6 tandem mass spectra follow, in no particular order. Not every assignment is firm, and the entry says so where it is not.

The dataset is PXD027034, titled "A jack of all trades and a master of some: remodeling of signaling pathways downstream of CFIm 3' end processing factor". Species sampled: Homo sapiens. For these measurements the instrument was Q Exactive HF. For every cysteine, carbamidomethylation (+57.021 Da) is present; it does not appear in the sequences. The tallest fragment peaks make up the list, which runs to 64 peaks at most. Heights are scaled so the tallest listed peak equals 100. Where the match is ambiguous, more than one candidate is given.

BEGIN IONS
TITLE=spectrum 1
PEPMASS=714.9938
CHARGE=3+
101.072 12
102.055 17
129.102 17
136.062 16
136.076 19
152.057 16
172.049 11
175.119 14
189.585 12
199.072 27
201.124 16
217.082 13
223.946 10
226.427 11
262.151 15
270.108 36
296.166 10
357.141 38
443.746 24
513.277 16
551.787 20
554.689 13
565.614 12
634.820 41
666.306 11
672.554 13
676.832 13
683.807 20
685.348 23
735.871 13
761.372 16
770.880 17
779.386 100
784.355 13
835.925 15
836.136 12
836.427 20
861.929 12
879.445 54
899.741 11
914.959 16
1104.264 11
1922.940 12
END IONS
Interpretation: DTASLSTTPSES[+79.9663]PRAQATSR
Certainty: 0.55
Alternative assignments: DTASLSTTPS[+79.9663]ESPRAQATSR (0.45)
Annotation (first sequence): imm. Q = 101.072, imm. E = 102.055, y_1 = 175.119, b_2-H2O = 199.072, internal SL = 201.124, b_2 = 217.082, y_2 = 262.151, b_3-H2O = 270.108, b_4-H2O = 357.141, y_8++ = 443.746, y_12-H3PO4++ = 634.820, y_12++ = 683.807, y_13-H3PO4++ = 685.348, y_14-H3PO4++ = 735.871, y_15-H3PO4++ = 779.386, y_16-H3PO4++ = 835.925, y_16-H3PO4++ M+1 = 836.427, y_17-H3PO4++ = 879.445, y_18-H3PO4++ = 914.959

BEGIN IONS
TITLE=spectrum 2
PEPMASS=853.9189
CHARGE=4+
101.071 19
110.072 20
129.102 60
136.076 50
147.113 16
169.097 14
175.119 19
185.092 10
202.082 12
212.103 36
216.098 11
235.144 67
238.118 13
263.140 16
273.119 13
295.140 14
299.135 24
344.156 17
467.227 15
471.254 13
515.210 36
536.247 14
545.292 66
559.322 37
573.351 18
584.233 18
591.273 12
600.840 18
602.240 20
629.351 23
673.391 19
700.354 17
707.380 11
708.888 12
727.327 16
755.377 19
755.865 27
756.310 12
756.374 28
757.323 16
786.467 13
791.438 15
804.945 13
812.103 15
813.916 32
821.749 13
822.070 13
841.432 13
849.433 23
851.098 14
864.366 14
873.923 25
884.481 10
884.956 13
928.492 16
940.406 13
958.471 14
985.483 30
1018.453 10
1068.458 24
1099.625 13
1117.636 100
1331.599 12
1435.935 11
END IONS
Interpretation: unknown

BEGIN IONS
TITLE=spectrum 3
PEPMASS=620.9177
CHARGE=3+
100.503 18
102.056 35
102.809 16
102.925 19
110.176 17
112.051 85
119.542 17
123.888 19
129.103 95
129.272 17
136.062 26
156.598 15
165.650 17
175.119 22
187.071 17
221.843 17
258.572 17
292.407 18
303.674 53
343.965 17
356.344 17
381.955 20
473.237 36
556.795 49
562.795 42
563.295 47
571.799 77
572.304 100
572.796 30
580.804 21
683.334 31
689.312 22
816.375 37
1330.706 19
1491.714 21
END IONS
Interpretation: no reliable match

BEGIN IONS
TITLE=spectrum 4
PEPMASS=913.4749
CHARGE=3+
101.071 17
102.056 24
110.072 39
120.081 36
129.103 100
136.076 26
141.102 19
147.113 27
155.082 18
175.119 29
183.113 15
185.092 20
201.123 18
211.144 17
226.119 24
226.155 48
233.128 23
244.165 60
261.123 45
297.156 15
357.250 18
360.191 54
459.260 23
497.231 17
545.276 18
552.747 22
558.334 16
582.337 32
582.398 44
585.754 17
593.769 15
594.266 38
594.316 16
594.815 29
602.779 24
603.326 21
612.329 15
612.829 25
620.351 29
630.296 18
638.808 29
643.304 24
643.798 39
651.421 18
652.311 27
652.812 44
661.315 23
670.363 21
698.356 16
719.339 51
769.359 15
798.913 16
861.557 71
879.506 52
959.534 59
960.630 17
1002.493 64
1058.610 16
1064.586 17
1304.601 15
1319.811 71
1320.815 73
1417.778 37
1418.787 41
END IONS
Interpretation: unassigned

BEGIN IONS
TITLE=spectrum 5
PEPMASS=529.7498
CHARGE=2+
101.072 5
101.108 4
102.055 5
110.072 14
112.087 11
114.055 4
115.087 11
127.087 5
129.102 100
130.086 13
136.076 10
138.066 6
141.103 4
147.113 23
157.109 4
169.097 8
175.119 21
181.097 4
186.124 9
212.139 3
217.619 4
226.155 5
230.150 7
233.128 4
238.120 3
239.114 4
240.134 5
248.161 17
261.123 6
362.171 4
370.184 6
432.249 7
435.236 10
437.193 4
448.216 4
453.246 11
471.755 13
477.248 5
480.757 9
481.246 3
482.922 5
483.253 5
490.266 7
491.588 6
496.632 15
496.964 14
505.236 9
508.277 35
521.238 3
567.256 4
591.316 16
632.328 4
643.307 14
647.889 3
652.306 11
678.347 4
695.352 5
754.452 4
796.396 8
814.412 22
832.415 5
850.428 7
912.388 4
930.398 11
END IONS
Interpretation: KGPST[+79.9663]PYTK
Certainty: 0.95
Alternative assignments: KGPS[+79.9663]TPYTK (0.05)
Annotation (first sequence): a_1 = 101.108, y_1-H2O = 129.102, y_1-NH3 = 130.086, imm. Y = 136.076, y_1 = 147.113, b_2-NH3 = 169.097, b_2 = 186.124, y_2-H2O = 230.150, y_2 = 248.161, internal PYT = 362.171, y_7++ = 437.193, b_5-H3PO4 = 453.246, prec-H3PO4++ = 480.757, y_4-H2O = 490.266, y_4 = 508.277, prec-NH3++ = 521.238, y_5-H3PO4 = 591.316, y_6-H3PO4 = 678.347, b_8-H3PO4 = 814.412, y_8-H3PO4 = 832.415, b_8 = 912.388, y_8 = 930.398

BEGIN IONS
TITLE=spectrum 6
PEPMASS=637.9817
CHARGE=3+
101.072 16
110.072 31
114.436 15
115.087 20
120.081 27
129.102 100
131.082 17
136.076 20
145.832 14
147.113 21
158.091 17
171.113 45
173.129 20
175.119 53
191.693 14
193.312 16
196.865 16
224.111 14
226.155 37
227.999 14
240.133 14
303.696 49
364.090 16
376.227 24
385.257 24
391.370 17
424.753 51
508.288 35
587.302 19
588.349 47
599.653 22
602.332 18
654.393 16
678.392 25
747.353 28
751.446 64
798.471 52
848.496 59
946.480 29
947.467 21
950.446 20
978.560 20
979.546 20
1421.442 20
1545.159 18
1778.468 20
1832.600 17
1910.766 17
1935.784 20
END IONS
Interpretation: none found